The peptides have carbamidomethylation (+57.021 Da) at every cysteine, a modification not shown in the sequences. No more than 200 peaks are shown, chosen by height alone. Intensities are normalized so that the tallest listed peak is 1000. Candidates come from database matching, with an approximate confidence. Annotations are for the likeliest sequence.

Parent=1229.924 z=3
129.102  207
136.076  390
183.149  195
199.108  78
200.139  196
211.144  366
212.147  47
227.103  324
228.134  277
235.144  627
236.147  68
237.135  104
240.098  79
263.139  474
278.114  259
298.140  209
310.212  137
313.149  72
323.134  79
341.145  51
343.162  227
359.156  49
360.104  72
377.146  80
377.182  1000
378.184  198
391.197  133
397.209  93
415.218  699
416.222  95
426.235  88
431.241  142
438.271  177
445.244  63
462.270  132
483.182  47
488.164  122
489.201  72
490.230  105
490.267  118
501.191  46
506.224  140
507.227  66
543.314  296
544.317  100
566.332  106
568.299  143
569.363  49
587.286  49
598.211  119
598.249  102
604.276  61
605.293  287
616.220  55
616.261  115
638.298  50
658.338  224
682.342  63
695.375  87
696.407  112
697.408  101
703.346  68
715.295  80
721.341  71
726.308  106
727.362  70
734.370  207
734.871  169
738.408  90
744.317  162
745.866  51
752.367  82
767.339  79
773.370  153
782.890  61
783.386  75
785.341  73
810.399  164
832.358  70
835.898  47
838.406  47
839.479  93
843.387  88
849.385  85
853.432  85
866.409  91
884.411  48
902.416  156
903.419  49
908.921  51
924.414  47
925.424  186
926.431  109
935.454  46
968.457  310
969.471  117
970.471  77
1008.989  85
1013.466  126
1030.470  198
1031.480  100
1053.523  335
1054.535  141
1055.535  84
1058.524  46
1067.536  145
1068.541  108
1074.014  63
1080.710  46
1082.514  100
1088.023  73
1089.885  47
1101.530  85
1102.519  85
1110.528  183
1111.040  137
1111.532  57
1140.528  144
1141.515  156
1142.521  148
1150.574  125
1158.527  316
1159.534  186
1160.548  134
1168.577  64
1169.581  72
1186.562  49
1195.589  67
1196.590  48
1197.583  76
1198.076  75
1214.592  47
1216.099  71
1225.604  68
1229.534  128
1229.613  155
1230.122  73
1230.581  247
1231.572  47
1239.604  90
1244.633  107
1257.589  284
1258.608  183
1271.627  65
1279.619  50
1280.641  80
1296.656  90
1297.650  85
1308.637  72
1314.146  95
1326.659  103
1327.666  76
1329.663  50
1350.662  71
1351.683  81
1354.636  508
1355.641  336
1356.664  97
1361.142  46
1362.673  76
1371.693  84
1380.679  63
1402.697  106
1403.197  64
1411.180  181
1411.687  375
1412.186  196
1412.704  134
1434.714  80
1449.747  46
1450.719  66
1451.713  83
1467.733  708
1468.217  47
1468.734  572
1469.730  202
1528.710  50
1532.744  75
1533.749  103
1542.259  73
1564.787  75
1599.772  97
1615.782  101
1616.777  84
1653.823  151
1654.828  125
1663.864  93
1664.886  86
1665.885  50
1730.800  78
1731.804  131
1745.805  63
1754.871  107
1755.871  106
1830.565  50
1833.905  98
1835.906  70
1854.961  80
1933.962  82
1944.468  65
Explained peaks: y4+ = 415.218, y5+ +K = 543.314, y6+ +D = 658.338, y7+ +D = 773.370, y8+ +E = 902.416, y9+ +Q = 1030.470, y10+ +Q = 1158.527, y11+ +V = 1257.589, y13+ +PL = 1467.733, y13++ = 734.370, y15+ +GE = 1653.823, y16+ +T = 1754.871, y24++ = 1314.146, y25++ +P = 1362.673, y26++ +P = 1411.180, y27++ +N = 1468.217, b2+ +VY = 263.139, b3+ +N = 377.182, b4+ +L = 490.267, b5+ +D = 605.293, b6+ +F = 752.367, b7+ +N = 866.409, b10+ +PPH = 1197.583, b11+ +V = 1296.656, b13++ +HG = 745.866, b20++ = 1110.528, y4-H2O+ = 397.209, y8-H2O+ = 884.411, y10-H2O+ = 1140.528, y10-NH3+ = 1141.515, y11-H2O+ = 1239.604, y13-H2O+ = 1449.747, y13-NH3+ = 1450.719, y17-H2O+ = 1835.906, y26-NH3++ = 1402.697, y28-H2O++ = 1532.744, b5-H2O+ = 587.286, b7-NH3+ = 849.385, b11-NH3+ = 1279.619, b16-NH3++ = 908.921, b18-NH3++ = 1008.989, b20-H2O++ = 1101.530, a2+ = 235.144, a4+ = 462.270, a7+ = 838.406, a10+ = 1169.581, internal PL-CO = 183.149, internal EP-CO = 199.108, internal NL-CO = 200.139, internal PL = 211.144, internal EP = 227.103, internal NL = 228.134, internal HV = 237.135, internal YN = 278.114, internal PEA = 298.140, internal PLV = 310.212, internal NLD = 343.162, internal DDK = 359.156, internal EDD = 360.104, internal DFN = 377.146, internal YNL = 391.197, internal KPEA = 426.235, internal PPHV = 431.241, internal PLVQ = 438.271, internal QEDD = 488.164, internal NLDF = 490.230, internal QQED = 501.191, internal YNLD = 506.224, internal PLVQQ = 566.332, internal PPHVH = 568.299, internal PLVQQE = 695.375, Imm-Y = 136.076, internal PL isotope = 212.147, a2+ isotope = 236.147, b3+ isotope = 378.184, y4+ isotope = 416.222, internal YNLD isotope = 507.227, y5+ isotope = 544.317, y13++ isotope = 734.871, y8+ isotope = 903.419, y9+ isotope = 1031.480, b20++ isotope = 1111.040, b20++ 2nd isotope = 1111.532, y10-NH3+ isotope = 1142.521, y10+ isotope = 1159.534, b11+ isotope = 1297.650, y26-NH3++ isotope = 1403.197, y26++ isotope = 1411.687, y26++ 2nd isotope = 1412.186, y13-NH3+ isotope = 1451.713, y13+ isotope = 1468.734, y13+ 2nd isotope = 1469.730, y15+ isotope = 1654.828, y16+ isotope = 1755.871
Match: VYNLDFNPPHVHGIDDVTGEPLVQQEDDKPEAV via the M+1 peak
Reliability: probable
Other contenders: none in contention
Formula: C163H244N42O56
Intensity explained: 61%
From protein: Adenylate kinase 4, mitochondrial (AK4, P27144)
Location: 135-167
Species: Homo sapiens
Stretches of unproven order: V1-Y2, H12-G13, I14-V17, G19-E20, P21-L22, P30-V33

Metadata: Sample source (organism): Homo sapiens. How were the ions fragmented? By HCD.